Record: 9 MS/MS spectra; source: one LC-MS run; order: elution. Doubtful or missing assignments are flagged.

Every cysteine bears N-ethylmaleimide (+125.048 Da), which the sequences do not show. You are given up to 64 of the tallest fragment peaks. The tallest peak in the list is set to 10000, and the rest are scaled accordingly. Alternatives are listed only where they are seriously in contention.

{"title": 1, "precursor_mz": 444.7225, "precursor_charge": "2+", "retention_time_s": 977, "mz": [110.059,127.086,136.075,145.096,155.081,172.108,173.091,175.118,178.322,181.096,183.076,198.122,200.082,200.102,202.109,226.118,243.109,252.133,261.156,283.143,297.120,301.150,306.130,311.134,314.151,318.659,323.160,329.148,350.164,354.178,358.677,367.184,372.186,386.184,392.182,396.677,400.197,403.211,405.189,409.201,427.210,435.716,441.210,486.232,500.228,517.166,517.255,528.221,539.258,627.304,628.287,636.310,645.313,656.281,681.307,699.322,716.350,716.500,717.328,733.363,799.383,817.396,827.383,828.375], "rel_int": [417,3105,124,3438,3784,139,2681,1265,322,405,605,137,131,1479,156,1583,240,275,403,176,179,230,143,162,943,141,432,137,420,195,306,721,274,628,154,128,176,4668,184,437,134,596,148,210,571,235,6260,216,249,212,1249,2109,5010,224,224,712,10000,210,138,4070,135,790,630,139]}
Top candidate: ATAQNPMR
Probability: 95%
Peak annotations:
| m/z | ion |
|---|---|
| 175.118 | y1 +R |
| 403.211 | y3 +PM |
| 517.255 | y4 +N |
| 645.313 | y5 +Q |
| 323.160 | y5++ |
| 716.350 | y6 +A |
| 358.677 | y6++ |
| 817.396 | y7 +T |
| 409.201 | y7++ |
| 173.091 | b2 +AT |
| 372.186 | b4 +AQ |
| 486.232 | b5 +N |
| 386.184 | y3-NH3 |
| 500.228 | y4-NH3 |
| 628.287 | y5-NH3 |
| 699.322 | y6-NH3 |
| 350.164 | y6-NH3++ |
| 799.383 | y7-H2O |
| 400.197 | y7-H2O++ |
| 155.081 | b2-H2O |
| 226.118 | b3-H2O |
| 354.178 | b4-H2O |
| 145.096 | a2 |
| 435.716 | precursor-H2O++ |
| 172.108 | internal-AQ-CO |
| 200.102 | internal-AQ |
| 243.109 | internal-QN |
| 301.150 | internal-TAQ |

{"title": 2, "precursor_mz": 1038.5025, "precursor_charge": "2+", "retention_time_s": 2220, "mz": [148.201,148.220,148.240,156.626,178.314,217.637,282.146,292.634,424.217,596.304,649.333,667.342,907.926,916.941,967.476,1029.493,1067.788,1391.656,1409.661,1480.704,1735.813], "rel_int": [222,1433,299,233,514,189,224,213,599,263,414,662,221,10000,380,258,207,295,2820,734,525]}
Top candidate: AATPPSAAPATNGTFATSNGGSK
Probability: 60%
Peak annotations:
| m/z | ion |
|---|---|
| 1409.661 | y15 |
| 1480.704 | y16 +A |
| 1735.813 | y19 +PSA |
| 916.941 | y20++ +P |
| 967.476 | y21++ +T |
| 596.304 | b7 |
| 667.342 | b8 +A |
| 1391.656 | y15-H2O |
| 907.926 | y20-H2O++ |
| 649.333 | b8-H2O |
| 1029.493 | precursor-H2O++ |
| 282.146 | internal-PPS |
| 424.217 | internal-PPSAA |

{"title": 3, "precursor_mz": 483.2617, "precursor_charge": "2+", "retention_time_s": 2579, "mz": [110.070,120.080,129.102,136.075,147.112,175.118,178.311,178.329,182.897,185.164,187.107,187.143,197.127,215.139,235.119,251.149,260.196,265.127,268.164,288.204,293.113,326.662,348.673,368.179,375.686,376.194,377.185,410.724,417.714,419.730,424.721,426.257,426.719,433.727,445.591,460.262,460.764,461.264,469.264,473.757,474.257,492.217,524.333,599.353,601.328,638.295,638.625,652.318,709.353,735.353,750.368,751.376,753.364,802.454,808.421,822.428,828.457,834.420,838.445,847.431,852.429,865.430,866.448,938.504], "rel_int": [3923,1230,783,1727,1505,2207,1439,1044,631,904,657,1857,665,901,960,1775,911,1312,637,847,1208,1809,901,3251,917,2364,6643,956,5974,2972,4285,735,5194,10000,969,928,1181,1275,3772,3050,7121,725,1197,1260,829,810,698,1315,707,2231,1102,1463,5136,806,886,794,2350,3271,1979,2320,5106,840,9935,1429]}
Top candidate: not identified

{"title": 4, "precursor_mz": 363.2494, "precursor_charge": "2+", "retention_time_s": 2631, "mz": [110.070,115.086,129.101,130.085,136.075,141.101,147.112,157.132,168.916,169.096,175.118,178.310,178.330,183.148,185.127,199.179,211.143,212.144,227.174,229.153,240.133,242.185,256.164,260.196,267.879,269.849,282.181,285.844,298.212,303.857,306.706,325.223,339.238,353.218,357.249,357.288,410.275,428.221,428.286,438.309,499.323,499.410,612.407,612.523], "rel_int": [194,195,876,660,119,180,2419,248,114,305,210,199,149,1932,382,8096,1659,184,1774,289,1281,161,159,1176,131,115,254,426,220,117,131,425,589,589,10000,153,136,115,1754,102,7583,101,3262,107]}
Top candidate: LLAAPLK
Probability: 95%
Peak annotations:
| m/z | ion |
|---|---|
| 147.112 | y1 +K |
| 260.196 | y2 +L |
| 357.249 | y3 +P |
| 428.286 | y4 +A |
| 499.323 | y5 +A |
| 612.407 | y6 +L |
| 306.706 | y6++ |
| 227.174 | b2 +LL |
| 298.212 | b3 +A |
| 129.101 | y1-H2O |
| 130.085 | y1-NH3 |
| 242.185 | y2-H2O |
| 339.238 | y3-H2O |
| 410.275 | y4-H2O |
| 199.179 | a2 |
| 141.101 | internal-AP-CO |
| 157.132 | internal-LA-CO |
| 169.096 | internal-AP |
| 183.148 | internal-PL-CO |
| 185.127 | internal-LA |
| 211.143 | internal-PL |
| 240.133 | internal-AAP |
| 256.164 | internal-LAA |
| 282.181 | internal-APL |
| 353.218 | internal-LAAP |
| 212.144 | internal-PL iso1 |

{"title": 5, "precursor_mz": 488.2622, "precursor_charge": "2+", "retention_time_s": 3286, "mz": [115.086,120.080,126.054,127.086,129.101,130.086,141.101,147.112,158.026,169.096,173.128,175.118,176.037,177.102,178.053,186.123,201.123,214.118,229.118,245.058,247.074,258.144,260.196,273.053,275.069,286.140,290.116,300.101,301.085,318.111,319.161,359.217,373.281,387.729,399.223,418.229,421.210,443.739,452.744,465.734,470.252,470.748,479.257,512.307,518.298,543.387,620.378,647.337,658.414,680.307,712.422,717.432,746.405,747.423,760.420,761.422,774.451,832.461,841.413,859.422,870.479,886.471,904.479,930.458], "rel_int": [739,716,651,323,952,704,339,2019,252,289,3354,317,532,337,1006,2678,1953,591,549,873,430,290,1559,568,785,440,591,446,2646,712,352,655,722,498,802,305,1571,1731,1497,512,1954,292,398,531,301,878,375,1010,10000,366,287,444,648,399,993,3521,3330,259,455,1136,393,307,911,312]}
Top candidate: no confident match

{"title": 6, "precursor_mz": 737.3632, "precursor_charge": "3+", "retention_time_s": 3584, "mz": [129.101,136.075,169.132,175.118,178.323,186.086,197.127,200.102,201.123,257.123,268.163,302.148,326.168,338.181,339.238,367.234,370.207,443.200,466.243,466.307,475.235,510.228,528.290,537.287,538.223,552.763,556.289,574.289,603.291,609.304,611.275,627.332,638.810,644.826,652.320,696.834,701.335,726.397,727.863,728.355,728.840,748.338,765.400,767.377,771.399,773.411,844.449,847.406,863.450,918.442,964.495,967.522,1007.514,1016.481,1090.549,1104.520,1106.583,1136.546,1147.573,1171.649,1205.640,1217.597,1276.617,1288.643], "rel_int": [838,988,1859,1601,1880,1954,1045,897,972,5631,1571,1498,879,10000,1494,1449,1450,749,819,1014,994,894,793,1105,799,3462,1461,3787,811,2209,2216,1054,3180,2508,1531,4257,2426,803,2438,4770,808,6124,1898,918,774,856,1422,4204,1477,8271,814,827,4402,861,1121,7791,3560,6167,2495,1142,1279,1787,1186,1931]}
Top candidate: no reliable match

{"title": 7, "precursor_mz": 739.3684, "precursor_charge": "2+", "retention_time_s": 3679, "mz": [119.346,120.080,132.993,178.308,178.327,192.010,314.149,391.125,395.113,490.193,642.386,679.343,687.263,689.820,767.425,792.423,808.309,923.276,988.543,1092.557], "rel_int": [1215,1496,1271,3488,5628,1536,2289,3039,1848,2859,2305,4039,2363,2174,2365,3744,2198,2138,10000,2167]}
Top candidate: none found

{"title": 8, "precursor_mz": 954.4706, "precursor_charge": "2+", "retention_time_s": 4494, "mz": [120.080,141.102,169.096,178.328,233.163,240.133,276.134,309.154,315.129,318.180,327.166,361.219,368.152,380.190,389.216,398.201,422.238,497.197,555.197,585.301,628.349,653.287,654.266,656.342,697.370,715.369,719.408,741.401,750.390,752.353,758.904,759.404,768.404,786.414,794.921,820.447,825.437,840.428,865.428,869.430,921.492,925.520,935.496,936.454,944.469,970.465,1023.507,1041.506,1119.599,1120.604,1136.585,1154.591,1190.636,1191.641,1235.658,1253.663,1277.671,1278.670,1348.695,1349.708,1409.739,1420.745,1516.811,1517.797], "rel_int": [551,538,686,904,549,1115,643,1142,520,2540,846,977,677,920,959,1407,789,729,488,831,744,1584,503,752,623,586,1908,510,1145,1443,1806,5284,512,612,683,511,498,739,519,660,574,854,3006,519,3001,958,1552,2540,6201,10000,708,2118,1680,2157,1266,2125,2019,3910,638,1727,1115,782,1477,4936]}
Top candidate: no reliable match

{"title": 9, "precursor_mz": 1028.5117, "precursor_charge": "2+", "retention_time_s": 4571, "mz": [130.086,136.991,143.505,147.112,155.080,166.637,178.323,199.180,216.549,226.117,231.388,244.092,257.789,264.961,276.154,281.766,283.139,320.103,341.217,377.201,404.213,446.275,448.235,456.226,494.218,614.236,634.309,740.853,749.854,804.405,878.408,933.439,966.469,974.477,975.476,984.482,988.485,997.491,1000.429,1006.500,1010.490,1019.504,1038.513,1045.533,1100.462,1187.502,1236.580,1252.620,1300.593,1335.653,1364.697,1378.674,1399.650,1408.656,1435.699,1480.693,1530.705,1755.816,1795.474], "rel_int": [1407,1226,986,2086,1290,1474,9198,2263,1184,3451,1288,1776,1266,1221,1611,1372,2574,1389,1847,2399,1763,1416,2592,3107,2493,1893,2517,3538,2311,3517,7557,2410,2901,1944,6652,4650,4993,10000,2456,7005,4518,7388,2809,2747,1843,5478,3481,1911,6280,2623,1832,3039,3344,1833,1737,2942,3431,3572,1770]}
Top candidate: no peptide assigned

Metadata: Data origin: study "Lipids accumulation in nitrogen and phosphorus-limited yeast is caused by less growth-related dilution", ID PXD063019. Species in the dataset: Yarrowia lipolytica and Rhodotorula toruloides. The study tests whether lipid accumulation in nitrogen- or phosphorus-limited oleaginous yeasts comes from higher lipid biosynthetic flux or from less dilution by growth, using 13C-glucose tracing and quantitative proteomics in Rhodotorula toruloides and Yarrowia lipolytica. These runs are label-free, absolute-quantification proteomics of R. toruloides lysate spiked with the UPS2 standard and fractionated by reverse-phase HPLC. Digestion was done with trypsin. Ions fragmented via HCD.